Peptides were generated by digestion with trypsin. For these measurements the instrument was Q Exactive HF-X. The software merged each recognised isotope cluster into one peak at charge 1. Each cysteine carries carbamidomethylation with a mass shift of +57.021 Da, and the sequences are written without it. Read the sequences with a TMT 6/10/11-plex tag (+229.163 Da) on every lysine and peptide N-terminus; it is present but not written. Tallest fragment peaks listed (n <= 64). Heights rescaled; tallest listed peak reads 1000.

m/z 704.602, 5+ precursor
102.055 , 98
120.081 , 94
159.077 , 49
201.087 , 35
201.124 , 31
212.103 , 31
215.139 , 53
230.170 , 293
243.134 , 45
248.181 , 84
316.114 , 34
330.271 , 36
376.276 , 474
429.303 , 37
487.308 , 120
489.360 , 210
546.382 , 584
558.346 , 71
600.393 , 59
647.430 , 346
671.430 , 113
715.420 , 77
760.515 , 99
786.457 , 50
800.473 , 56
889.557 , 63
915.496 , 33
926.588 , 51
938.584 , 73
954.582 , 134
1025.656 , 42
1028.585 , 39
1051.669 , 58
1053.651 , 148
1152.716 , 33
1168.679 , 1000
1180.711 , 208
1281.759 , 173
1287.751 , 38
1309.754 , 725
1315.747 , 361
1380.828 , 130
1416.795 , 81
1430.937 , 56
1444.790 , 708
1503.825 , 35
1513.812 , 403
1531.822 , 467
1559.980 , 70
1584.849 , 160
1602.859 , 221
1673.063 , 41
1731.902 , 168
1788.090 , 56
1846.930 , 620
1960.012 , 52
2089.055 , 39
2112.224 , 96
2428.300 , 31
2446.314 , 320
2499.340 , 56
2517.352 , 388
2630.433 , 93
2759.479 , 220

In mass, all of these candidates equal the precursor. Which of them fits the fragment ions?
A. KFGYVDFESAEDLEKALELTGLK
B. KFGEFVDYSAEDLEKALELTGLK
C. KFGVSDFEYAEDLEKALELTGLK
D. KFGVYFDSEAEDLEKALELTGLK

A, which is KFGYVDFESAEDLEKALELTGLK. The counts of b and y ions that match are 25 for A, 21 for B, 20 for C and 22 for D.

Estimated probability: 99%
Assigned peaks:
ion	m/z
immonium E	102.055
immonium F	120.081
internal SA	159.077
internal AE	201.087
internal LT	215.139
intact tag	230.170
internal LE	243.134
internal AED	316.114
y1	376.276
internal KA	429.303
internal EK	487.308
y2	489.360
y3	546.382
internal EKA	558.346
internal LEK	600.393
y4	647.430
internal LEKA	671.430
internal DLEK	715.420
y5	760.515
y6	889.557
a4	926.588
b4	954.582
a5	1025.656
b5	1053.651
b6	1168.679
a7	1287.751
b7	1315.747
a8	1416.795
y9	1430.937
b8	1444.790
a9	1503.825
b9-H2O	1513.812
b9	1531.822
y10	1559.980
b10-H2O	1584.849
b10	1602.859
y11	1673.063
b11	1731.902
y12	1788.090
b12	1846.930
b13	1960.012
b14	2089.055
b15-H2O	2428.300
b15	2446.314
b16-H2O	2499.340
b16	2517.352
b17	2630.433
b18	2759.479